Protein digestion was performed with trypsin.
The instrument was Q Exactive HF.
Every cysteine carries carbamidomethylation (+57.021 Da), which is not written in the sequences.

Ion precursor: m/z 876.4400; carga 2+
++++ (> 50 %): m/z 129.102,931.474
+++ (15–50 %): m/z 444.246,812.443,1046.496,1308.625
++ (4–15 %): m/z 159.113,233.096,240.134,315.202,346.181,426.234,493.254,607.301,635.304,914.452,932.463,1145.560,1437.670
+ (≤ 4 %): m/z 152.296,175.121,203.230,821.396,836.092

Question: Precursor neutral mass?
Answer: 1750.865 Da. Working: subtract the proton mass 1.00728 from the m/z, then multiply by 2.

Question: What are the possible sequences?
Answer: SVKEYVDPNNIFGNR
ID confidence: 0.99
Close rivals: nothing close

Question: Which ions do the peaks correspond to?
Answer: 159.113 = a_2; 175.121 = y_1; 315.202 = b_3; 346.181 = y_3; 426.234 = b_4-H2O; 444.246 = b_4; 493.254 = y_4; 607.301 = b_5; 821.396 = b_7; 914.452 = y_8-NH3; 931.474 = y_8; 1046.496 = y_9; 1145.560 = y_10; 1308.625 = y_11; 1437.670 = y_12

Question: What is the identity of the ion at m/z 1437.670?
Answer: That's y_12 at m/z 1437.670, in other words the last 12 residues (EYVDPNNIFGNR), charge 1+.